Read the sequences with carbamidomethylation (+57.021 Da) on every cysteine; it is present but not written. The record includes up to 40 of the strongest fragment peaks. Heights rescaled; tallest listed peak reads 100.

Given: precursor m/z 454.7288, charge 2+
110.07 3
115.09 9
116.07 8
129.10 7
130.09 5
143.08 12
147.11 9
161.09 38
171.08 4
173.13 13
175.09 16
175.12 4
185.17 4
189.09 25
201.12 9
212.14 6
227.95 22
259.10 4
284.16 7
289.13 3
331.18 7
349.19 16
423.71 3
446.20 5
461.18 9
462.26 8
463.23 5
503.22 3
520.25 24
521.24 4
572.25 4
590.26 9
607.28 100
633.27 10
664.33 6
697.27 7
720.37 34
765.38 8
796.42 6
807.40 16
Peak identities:
y1 +K	147.11
y2 +W(+15.99)	349.19
y3 +N	463.23
y4 +G	520.25
y5 +S	607.28
y6 +I	720.37
y7 +S	807.40
b2 +TS	189.09
y1-H2O	129.10
y1-NH3	130.09
y2-H2O	331.18
y3-NH3	446.20
y4-NH3	503.22
y5-NH3	590.26
b2-H2O	171.08
b3-H2O	284.16
a2	161.09
int(SI-CO)	173.13
int(SI)	201.12
int(SGN)	259.10
int(SGNW(+15.99))	461.18
Proposed sequence: TSISGNW(+15.99)K (very likely, 90%)
Calculated monoisotopic mass: 907.4399 Da | Precursor error: +3.4 ppm | Explained intensity: 71%

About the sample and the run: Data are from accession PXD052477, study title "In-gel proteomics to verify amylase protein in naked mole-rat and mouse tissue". Species in the dataset: Mus musculus and Heterocephalus glaber. Conditions of this sample: extract: in-gel tryptic digest. The proteins were cleaved with trypsin. Acquired on Orbitrap Exploris 480 with HCD.